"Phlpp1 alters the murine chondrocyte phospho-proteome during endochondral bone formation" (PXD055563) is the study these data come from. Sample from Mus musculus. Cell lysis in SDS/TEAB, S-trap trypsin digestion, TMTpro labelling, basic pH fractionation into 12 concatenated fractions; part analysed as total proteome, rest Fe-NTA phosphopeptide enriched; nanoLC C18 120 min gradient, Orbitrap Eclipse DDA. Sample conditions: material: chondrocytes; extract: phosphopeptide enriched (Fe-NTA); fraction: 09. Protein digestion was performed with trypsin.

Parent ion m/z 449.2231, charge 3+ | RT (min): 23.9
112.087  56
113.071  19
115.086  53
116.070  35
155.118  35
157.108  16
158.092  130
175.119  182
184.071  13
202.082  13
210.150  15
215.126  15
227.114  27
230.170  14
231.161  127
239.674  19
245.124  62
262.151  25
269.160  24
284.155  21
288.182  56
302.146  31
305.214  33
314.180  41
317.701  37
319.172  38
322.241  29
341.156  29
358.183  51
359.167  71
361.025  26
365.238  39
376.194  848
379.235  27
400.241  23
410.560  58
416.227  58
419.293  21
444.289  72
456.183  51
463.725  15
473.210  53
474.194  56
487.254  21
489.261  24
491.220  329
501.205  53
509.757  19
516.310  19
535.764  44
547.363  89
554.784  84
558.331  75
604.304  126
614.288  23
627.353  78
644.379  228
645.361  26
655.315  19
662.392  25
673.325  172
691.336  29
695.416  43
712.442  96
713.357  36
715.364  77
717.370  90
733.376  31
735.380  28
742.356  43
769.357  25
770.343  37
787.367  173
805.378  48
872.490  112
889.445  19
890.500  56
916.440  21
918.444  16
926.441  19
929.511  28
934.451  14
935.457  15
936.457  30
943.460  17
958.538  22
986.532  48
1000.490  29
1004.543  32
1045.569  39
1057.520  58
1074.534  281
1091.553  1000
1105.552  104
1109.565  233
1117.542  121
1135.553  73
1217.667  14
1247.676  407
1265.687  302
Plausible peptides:
#1 (+304.21)-RNS(+79.97)LDGGSR (almost certain)
Modified residues: a TMTpro tag on the N-terminus and phosphorylation on S3
Calculated mass: 1344.6472 Da
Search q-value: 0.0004
Protein match: Kinesin-like protein KIF1C (Kif1c, O35071)
Species: Mus musculus
Order taken from the database: none
Peak assignments:
immonium R-NH3 112.087
y1-H2O 157.108
y1-NH3 158.092
y1 175.119
int GGS-H2O 184.071
int GGS 202.082
b1^2 231.161
y2-NH3 245.124
y2 262.151
b2^2 288.182
y3-NH3 302.146
cleaved tag 305.214
y3 319.172
y4-H2O 358.183
y4-NH3 359.167
y4 376.194
b4-H3PO4^2 379.235
y5-H2O 473.210
y5-NH3 474.194
y5 491.220
a2 547.363
b2-NH3 558.331
y6 604.304
b3-H3PO4 644.379
y7-H3PO4 673.325
b3 742.356
y8-H3PO4 787.367
b5-H3PO4 872.490
b6-H3PO4 929.511
b7-H3PO4 986.532